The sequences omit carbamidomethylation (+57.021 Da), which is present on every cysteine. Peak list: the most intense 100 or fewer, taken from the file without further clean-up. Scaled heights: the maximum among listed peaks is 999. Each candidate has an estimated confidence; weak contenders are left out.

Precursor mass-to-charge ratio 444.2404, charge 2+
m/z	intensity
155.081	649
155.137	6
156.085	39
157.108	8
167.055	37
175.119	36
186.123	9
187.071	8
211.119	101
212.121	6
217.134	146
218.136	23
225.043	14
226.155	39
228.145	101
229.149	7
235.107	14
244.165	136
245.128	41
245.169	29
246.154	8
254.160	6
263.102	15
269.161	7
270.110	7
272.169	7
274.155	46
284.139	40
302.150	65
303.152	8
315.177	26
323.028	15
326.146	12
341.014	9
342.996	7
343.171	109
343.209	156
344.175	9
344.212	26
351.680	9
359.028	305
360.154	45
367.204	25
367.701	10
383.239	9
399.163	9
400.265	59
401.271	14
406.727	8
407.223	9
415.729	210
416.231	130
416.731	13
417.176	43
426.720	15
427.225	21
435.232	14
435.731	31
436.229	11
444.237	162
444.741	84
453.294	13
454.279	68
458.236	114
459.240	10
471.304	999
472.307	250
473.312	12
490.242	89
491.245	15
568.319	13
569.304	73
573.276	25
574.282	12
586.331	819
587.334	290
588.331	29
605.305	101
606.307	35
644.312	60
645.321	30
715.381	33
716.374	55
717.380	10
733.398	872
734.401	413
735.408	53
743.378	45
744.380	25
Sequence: GPFDARPK 0.99
Formula: C40H62N12O11 | Calculated mass: 886.4661 Da | Error: +0.2 ppm | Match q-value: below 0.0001 | Observed mass: 886.466 Da | Stretches of unproven order: P7-K8
Annotated peaks: 471.304 = y4, 733.398 = y6, 586.331 = y5, 155.081 = b2, 734.401 = y6 isotope, 587.334 = y5 isotope, 472.307 = y4 isotope, 415.729 = y7++, 444.237 = p++, 217.134 = int. PF-CO, 244.165 = y2, 416.231 = y7++ isotope, 343.171 = int. DAR, 228.145 = int. AR, 490.242 = int. FDAR, 444.741 = p++ isotope, 569.304 = y5-NH3, 454.279 = y4-NH3, 302.150 = b3, 644.312 = b6, 400.265 = y3, 716.374 = y6-NH3, 735.408 = y6 2nd isotope, 274.155 = a3, 360.154 = int. PFD, 417.176 = b4, 245.128 = int. PF, 284.139 = b3-H2O, 156.085 = b2 isotope, 226.155 = y2-H2O, 715.381 = y6-H2O, 435.731 = p-NH3++, 245.169 = y2 isotope, 367.204 = y6++, 218.136 = int. PF-CO isotope, 263.102 = int. FD, 491.245 = int. FDAR isotope, 435.232 = p-H2O++, 235.107 = int. FD-CO, 401.271 = y3 isotope, 416.731 = y7++ 2nd isotope, 568.319 = y5-H2O, 453.294 = y4-H2O, 473.312 = y4 2nd isotope, 436.229 = p-NH3++ isotope, 717.380 = y6-NH3 isotope, 344.175 = int. DAR isotope, 399.163 = b4-H2O, 383.239 = y3-NH3, 406.727 = y7-H2O++, 303.152 = b3 isotope, 187.071 = int. DA, 229.149 = int. AR isotope, 254.160 = int. RP

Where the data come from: The sample derives from Pseudomonas aeruginosa PAO1. Sample details: material: cells; medium: M9 minimal medium; time: 16 h (mid-log phase). Peptides were generated by digestion with trypsin. The peptides were measured on Q Exactive.